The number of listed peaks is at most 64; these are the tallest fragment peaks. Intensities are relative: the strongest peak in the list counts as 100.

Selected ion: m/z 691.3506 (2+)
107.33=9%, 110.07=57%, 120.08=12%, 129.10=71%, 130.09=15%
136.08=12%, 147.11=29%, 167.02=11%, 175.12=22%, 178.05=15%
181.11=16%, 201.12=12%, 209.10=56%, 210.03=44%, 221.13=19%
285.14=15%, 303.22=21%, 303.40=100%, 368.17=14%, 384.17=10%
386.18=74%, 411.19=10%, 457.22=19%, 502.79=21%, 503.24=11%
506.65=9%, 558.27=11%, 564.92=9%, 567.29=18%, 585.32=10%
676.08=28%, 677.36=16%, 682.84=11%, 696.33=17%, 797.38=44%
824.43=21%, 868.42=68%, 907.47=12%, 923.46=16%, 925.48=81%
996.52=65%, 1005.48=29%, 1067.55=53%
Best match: TFHATFSTADRK
ID confidence: secure
Modifications: none | Formula: C61H92N18O19 | Monoisotopic mass: 1380.6786 Da | Precursor mass error: +5.8 ppm | Bonds covered: 7 of 11 | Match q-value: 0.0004 | Protein match: Probable enoyl-CoA hydratase, mitochondrial (Echs1, Q7JR58) | Position in protein: 267-278 | Protein's organism: Drosophila melanogaster | Precursor neutral mass: 1380.687 Da
Matched peaks:
107.33=9% none, 110.07=57% immonium H, 120.08=12% immonium F, 129.10=71% y1-18, 130.09=15% y1-17
136.08=12% none, 147.11=29% y1, 167.02=11% none, 175.12=22% none, 178.05=15% none
181.11=16% internal-HA-28, 201.12=12% none, 209.10=56% internal-HA, 210.03=44% none, 221.13=19% a2
285.14=15% internal-FH, 303.22=21% y2, 303.40=100% none, 368.17=14% b3-18, 384.17=10% none
386.18=74% b3, 411.19=10% none, 457.22=19% b4, 502.79=21% none, 503.24=11% none
506.65=9% none, 558.27=11% b5, 564.92=9% none, 567.29=18% y10^2, 585.32=10% none
676.08=28% none, 677.36=16% y6, 682.84=11% parent-17^2, 696.33=17% none, 797.38=44% none
824.43=21% y7, 868.42=68% none, 907.47=12% y8-18, 923.46=16% none, 925.48=81% y8
996.52=65% y9, 1005.48=29% none, 1067.55=53% none

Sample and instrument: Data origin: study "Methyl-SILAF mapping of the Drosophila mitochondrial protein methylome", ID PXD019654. Biological source: Drosophila melanogaster. Digestion was done with trypsin. Fragmentation method: HCD.